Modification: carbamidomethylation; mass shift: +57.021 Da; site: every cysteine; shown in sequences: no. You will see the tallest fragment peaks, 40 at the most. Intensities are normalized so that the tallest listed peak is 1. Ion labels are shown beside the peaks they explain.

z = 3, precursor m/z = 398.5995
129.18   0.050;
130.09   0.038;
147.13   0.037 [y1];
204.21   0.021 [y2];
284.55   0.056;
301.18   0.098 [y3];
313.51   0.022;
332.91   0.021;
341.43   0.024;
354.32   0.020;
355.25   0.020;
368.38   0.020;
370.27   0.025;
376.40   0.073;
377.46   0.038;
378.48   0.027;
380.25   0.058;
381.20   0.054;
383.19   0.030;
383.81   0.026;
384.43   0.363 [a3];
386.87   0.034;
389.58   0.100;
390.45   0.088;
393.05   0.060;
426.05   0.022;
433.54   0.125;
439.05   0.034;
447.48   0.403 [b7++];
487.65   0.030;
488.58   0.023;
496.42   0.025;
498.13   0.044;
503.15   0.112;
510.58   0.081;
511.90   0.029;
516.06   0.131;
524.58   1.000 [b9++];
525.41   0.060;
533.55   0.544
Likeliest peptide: (+43.01)-RIVRLLVPGK, probability 0.85
PTMs: carbamylation on the N-terminus
Precursor mass error: -0.1 ppm
Matched intensity: 47%
From protein: ATP-dependent protease ATPase subunit ClpY (clpY, P39778)
Protein positions: 132-141
Species: Bacillus subtilis
Measured neutral mass: 1192.777 Da
Order taken from the database: R1-V7

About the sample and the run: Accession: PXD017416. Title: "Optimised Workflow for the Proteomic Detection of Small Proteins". The sample material stems from Bacillus subtilis subsp. subtilis str. 168. The peptides come from proteins digested with trypsin. Fragmentation by CID. Fragment m/z values are accurate only to about 0.5.